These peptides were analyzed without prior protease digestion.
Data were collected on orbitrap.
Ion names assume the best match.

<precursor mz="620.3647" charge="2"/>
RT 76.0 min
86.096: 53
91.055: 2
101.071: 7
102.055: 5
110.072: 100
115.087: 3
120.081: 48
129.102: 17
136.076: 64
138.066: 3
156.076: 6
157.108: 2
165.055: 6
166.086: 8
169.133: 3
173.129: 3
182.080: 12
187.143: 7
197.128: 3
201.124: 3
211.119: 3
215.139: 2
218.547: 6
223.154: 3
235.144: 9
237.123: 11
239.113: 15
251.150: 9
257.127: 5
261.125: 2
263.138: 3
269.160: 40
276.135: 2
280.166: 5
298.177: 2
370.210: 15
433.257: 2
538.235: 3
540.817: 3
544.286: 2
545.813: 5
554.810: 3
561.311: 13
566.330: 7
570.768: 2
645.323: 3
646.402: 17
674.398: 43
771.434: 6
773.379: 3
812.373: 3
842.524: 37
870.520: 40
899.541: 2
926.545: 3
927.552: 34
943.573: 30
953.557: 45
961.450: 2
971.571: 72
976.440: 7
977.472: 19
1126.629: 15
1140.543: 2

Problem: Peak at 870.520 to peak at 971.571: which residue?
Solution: That is a gap of 101.051, so it matches threonine (T) (residue mass 101.048).

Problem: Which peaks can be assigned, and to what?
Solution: 110.072 -> imm H, 971.571 -> b8, 136.076 -> imm Y, 86.096 -> imm L/I, 953.557 -> b8-18, 674.398 -> b5, 269.160 -> y2, 870.520 -> b7, 842.524 -> a7, 943.573 -> a8, 646.402 -> a5, 370.210 -> y3, 239.113 -> int. TH, 561.311 -> b4, 251.150 -> y2-18, 101.071 -> imm Q, 566.330 -> y5, 545.813 -> b9-18^2+, 280.166 -> int. PVT-18, 554.810 -> b9^2+, 211.119 -> int. TH-28, 197.128 -> int. PV, 173.129 -> int. VT-28, 201.124 -> int. VT, 169.133 -> int. PV-28, 298.177 -> int. PVT, 544.286 -> b4-17, 433.257 -> b3

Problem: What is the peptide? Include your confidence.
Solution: RYIQLPVTHL
Reliability: secure
Alternative assignments: none close

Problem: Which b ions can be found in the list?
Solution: b3, b4, b5, b7, b8 and b9.